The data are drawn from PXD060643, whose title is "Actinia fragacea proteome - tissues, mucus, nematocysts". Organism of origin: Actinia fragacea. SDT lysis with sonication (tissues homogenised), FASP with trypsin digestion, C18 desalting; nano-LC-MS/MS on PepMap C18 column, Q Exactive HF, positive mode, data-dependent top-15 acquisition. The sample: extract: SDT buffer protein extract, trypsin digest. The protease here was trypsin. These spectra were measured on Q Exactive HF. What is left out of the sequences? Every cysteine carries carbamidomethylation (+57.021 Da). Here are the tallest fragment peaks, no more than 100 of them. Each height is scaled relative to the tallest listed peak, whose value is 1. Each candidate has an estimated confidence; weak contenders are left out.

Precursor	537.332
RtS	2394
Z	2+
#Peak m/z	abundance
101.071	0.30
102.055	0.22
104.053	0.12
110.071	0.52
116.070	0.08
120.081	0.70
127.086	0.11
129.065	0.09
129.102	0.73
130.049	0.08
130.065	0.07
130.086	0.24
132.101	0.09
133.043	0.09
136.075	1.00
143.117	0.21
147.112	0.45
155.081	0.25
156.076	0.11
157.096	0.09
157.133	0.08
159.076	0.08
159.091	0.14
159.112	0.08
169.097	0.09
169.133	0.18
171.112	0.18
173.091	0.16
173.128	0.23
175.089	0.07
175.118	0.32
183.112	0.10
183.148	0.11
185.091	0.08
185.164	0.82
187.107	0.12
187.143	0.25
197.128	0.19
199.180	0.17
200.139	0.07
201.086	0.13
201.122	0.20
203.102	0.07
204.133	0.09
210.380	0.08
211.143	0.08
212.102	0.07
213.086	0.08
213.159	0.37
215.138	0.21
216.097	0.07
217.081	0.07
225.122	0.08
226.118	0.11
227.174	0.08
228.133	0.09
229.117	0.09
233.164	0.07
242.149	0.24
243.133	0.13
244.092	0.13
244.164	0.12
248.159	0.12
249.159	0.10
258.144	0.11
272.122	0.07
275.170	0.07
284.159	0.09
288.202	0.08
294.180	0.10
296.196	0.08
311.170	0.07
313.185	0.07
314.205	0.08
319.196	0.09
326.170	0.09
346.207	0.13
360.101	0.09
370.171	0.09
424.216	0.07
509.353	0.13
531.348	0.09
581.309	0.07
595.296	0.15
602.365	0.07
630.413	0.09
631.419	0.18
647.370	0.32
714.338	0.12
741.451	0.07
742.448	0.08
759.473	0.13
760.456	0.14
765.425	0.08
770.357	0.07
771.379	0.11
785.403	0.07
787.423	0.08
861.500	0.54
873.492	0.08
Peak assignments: a2 at 185.16 | y1-H2O at 129.10 | y8 at 861.50 | y1 at 147.11 | b2 at 213.16 | y6 at 647.37 | Q immonium at 101.07 | y1-NH3 at 130.09 | y7 at 760.46 | y3 at 346.21 | y2-NH3 at 258.14 | b3-H2O at 296.20 | y7-H2O at 742.45 | b3 at 314.21 | y2 at 275.17 | int. LAQ at 313.19
Rank 1: LVTLSTLAQK 99%
Modifications: none; Elemental formula: C48H88N12O15; Calculated monoisotopic mass: 1072.6492 Da; Matched intensity: 28%; Backbone bonds with an ion: 6 of 9; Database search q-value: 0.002; Source protein: Oxysterol-binding protein-related protein 1-like (LOC116293282, A0A6P8HNG0); Stretches of unproven order: L1-V2, S5-L7